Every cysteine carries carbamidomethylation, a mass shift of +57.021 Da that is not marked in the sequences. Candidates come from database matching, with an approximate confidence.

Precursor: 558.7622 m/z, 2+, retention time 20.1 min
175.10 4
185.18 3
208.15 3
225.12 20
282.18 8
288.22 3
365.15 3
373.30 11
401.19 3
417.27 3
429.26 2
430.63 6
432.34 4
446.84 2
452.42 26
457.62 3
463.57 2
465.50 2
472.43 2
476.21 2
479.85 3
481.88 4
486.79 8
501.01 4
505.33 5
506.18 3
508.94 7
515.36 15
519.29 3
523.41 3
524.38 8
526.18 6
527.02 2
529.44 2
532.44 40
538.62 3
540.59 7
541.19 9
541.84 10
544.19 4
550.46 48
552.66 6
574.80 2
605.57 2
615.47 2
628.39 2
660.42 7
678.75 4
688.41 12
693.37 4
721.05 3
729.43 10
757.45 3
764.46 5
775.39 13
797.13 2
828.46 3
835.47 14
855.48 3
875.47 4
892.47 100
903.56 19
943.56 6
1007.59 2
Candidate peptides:
1) SHGFEQAGQR	0.99
Error: -0.9 ppm | Backbone bonds with an ion: 6 of 9 | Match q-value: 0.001 | Observed mass: 1115.510 Da | Residues the ladder does not order: E5-A7, G8-Q9
What each peak is:
  892.47 y8
  225.12 b2
  515.36 y9++
  835.47 y7
  688.41 y6
  729.43 a7
  282.18 b3
  875.47 y8-NH3
  175.10 y1
  401.19 a4
  757.45 b7
  429.26 b4

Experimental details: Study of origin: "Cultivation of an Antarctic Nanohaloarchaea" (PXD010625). Sample conditions: run type: fraction series; organism: Candidatus Nanohaloarchaeum antarcticus with Halorubrum lacusprofundi (enrichment co-culture); material: cells (whole cell protein extract); extract: SDS-PAGE gel slice, in-gel trypsin digest; fraction: gel slice below 52 kDa. Enzyme used for proteolysis: trypsin. Tandem mass spectra were obtained on Orbitrap Fusion Lumos. Fragment masses are of low resolution, good to about 0.5 m/z.